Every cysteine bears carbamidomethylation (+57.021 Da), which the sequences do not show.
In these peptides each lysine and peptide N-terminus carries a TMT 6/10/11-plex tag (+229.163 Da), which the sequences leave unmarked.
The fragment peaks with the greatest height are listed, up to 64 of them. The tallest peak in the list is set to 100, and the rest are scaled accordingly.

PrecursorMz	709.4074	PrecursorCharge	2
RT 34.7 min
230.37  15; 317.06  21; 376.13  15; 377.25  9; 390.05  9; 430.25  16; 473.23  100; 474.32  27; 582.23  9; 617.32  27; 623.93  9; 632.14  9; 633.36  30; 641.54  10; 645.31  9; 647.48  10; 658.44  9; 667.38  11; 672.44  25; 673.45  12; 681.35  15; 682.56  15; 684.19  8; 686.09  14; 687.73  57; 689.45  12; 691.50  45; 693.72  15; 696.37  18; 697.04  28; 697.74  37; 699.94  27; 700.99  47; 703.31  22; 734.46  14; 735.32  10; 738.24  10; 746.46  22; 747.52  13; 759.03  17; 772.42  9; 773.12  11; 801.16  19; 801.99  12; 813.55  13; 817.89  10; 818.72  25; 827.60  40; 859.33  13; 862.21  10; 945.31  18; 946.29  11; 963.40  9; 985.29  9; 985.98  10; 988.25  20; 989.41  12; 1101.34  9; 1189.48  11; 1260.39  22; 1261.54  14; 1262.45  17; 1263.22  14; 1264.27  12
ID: SLGGQQ(deam)GSPK - probable
Modifications: deamidation on Q6; Molecular formula: C55[13C]8H106N14[15N]2O20; Calculated monoisotopic mass: 1416.7978 Da; Explained intensity: 32%; Bond coverage: 6 of 9; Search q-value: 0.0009; Residues the ladder does not order: G3-Q5, G7-S8
Identified fragments:
b1	317.06
y1	376.13
b2	430.25
y2	473.23
y2 isotope	474.32
y4	617.32
b5	672.44
b5 isotope	673.45
y5	746.46
y5 isotope	747.52
b6	801.16
b6 isotope	801.99
b8	945.31
b8 isotope	946.29
y8	988.25
y8 isotope	989.41
y9	1101.34

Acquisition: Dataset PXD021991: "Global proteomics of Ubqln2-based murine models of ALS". Species listed for the study: Homo sapiens and Mus musculus. The sample was digested using trypsin. Fragmentation technique: CID. The fragment scans are low resolution (about ±0.5 m/z).